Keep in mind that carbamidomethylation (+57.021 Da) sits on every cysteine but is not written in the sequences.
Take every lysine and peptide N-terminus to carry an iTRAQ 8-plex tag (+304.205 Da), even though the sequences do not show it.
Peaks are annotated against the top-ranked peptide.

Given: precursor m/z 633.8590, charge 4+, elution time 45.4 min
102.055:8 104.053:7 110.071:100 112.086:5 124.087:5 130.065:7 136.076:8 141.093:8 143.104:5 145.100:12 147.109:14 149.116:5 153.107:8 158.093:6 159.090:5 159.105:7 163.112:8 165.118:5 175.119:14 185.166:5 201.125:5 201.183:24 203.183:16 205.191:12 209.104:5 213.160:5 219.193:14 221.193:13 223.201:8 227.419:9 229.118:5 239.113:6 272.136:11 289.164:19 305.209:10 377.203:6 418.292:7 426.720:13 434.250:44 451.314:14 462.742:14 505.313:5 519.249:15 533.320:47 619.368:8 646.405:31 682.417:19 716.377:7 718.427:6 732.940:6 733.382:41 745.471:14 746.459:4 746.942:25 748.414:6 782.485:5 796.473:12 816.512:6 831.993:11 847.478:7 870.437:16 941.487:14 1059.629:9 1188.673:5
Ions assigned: y1 at 175.119, y2 at 289.164, y4 at 519.249, y6 at 733.382, y7 at 870.437, y8 at 941.487, b1 at 434.250, b2 at 533.320, b3 at 646.405, b4 at 745.471, b5 at 816.512, b7 2+ at 682.417, b8 2+ at 746.942, b9 2+ at 796.473, b10 2+ at 831.993, y1-NH3 at 158.093, y2-NH3 at 272.136, y7-H2O 2+ at 426.720, internal VI-CO at 185.166, internal AH at 209.104, internal VI at 213.160, internal EV at 229.118, internal HT at 239.113, internal AKD at 619.368, internal AKDE at 748.414, E immonium at 102.055, H immonium at 110.071, R-NH3 immonium at 112.086, intact tag at 305.209
Possible identities:
1. EVIVAKDEVAHTLTENR, 0.99
Modifications: only the fixed ones
Theoretical neutral mass: 2531.4169 Da
Error: -3.9 ppm
Share of listed intensity explained: 63%
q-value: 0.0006
Protein: RAC-alpha serine/threonine-protein kinase (AKT1, A0A452FSU6)
Residues: 199-215
Residues the ladder does not order: K6-D7, T12-L13, T14-E15

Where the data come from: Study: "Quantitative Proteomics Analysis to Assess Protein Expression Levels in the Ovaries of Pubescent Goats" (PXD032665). The specimen is from Capra hircus. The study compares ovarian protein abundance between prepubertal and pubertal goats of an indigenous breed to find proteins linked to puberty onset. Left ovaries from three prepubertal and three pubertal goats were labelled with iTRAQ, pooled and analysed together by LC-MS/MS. Recorded for this sample: strain: Anhui white goat; material: ovary; itraq mix: prepubertal and pubertal ovaries. Digestion was done with trypsin. Analysis was carried out on Q Exactive HF.